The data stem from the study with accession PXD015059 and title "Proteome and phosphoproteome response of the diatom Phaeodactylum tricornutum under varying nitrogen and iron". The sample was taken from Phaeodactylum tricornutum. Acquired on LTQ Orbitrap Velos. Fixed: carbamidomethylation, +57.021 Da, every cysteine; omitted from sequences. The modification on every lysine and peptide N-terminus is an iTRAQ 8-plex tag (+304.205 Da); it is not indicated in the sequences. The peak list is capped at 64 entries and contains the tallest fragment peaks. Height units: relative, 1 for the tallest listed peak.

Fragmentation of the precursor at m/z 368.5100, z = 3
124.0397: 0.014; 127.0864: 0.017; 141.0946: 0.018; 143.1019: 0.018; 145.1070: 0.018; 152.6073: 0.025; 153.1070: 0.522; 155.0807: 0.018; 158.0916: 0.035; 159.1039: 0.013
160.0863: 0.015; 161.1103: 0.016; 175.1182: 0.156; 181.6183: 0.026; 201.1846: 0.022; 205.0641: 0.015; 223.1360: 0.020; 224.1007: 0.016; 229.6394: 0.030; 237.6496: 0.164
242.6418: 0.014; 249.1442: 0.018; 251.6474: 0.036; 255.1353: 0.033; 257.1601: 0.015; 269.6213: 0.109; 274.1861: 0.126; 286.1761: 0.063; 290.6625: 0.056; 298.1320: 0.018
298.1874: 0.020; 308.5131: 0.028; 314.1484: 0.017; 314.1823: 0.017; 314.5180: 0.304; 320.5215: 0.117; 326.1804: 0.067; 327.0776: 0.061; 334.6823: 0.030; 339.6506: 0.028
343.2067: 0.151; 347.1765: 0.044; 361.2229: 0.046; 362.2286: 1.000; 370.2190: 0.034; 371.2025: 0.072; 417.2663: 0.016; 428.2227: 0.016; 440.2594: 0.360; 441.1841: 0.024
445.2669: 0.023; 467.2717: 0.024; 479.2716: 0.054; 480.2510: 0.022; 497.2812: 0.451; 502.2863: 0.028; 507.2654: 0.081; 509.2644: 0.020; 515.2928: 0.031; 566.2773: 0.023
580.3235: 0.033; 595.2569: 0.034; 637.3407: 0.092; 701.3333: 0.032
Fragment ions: y1 +R (175.1182) | y2 +V (274.1861) | y3 +S[+79.9663] (441.1841) | y4(2+) +P (269.6213) | y5 +G (595.2569) | y5(2+) (298.1320) | b1 +G (362.2286) | b2 +M[+15.9949] (509.2644) | y1-17 (158.0916) | y2-17 (257.1601) | y3-98 (343.2067) | y4-98 (440.2594) | y5-98 (497.2812) | y5-98(2+) (249.1442) | b2-64 (445.2669) | b3-64 (502.2863) | precursor-64(3+) (347.1765) | int. GP-28 (127.0864) | int. GP (155.0807) | int. M[+15.9949]G (205.0641)
Sequence: GM[+15.9949]GPS[+79.9663]VR
Assignment confidence: 0.99
PTMs: oxidation on M2 and phosphorylation on S5
Elemental formula: C35[13C]7H75N13[15N]O16PS
Bonds covered: 6 of 6
Order not fixed by the main ion series: none